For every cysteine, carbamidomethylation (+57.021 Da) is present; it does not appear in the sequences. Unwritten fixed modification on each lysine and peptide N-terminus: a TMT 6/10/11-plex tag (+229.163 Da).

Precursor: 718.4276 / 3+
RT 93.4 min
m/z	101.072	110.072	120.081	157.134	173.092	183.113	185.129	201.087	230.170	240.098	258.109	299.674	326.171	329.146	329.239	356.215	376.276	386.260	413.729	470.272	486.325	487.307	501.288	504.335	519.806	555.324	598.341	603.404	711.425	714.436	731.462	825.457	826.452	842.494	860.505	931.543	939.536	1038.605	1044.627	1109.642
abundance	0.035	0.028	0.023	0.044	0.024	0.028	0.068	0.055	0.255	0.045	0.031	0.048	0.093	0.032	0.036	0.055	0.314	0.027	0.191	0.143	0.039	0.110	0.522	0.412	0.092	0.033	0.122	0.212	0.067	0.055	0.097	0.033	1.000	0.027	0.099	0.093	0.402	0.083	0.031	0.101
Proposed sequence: VGDPLDLVALAEQVQK
Confidence in the match: near certain
Modified residues: only the fixed ones
Calculated monoisotopic mass: 2152.2509 Da
Matched intensity: 87%
Backbone bonds with an ion: 15 of 15
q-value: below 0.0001
Protein match: Uncharacterized protein C1orf50 homolog (Q5EBG8)
Residues whose order the peaks leave open: none
Fragment assignments: {"b6": 826.45, "b3": 501.29, "y2": 504.34, "b7": 939.54, "y1": 376.28, "whole tag": 230.17, "y3": 603.40, "b4": 598.34, "y2-NH3": 487.31, "b9": 1109.64, "y5": 860.51, "y4": 731.46, "internal DPL": 326.17, "y6": 931.54, "b8": 1038.61, "internal AL": 185.13, "b5": 711.43, "internal AE": 201.09, "y4-NH3": 714.44, "internal EQ-H2O": 240.10, "internal AL-CO": 157.13, "y2-H2O": 486.33, "b1": 329.24, "immonium Q": 101.07, "internal AEQ": 329.15, "internal EQ": 258.11, "y7": 1044.63, "y5-H2O": 842.49, "b2": 386.26, "internal AE-CO": 173.09}

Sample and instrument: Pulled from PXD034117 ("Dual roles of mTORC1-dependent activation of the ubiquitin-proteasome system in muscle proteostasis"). Sample: Mus musculus. Gastrocnemius or tibialis anterior lysed in SDC, trypsin digested, TMT 10-plex labeled, high-pH fractionated into 12 fractions; nanoLC (EASY-nLC 1000, C18, 90 min gradient) on Q Exactive HF, HCD. Sample details: material: skeletal muscle. The digest was prepared with trypsin. Instrument of acquisition: Q Exactive HF.